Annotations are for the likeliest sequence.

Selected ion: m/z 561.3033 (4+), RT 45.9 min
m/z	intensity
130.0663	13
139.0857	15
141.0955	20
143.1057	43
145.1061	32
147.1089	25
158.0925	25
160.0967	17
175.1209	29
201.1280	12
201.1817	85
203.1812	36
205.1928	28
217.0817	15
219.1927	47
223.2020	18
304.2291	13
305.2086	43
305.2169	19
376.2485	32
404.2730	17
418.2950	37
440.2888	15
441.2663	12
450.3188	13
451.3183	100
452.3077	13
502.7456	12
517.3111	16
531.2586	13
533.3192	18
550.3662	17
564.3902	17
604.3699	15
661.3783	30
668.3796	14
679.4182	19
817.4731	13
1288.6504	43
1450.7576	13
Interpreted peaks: 305.21 = tag ion | 376.25 = b(1) | 451.32 = y(1) | 502.75 = b(6)++ | 531.26 = b(7)++ | 564.39 = y(2) | 679.42 = y(3) | 1288.65 = b(9)
Candidate: [iTRAQ8plex]-AC[Methylthio]PRPEGLNFQDLK[iTRAQ8plex] - 90%
Mods: an iTRAQ 8-plex tag on the N-terminus, methylthio (MMTS) blocking on C2 and an iTRAQ 8-plex tag on K14 | Monoisotopic mass: 2241.1860 Da | Precursor mass error: -0.8 ppm | Backbone bonds with an ion: 7 of 13 | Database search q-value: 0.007 | Protein: Replication protein A 32 kDa subunit (RPA2, P15927) | Residues: 218-231 | Taxon: Homo sapiens | Observed mass: 2241.184 Da | Order not shown by the fragments: C2-E6, L8-N9, F10-Q11

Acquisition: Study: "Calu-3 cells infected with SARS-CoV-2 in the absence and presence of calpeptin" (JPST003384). The sample was obtained from Homo sapiens. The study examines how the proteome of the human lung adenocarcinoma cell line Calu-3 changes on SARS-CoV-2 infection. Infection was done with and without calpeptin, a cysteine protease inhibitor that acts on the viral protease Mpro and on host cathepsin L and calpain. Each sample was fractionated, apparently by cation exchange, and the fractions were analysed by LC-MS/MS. Recorded for this sample: strain: Calu-3; material: cells. The digest was prepared with trypsin. Analysis was carried out on TripleTOF 5600.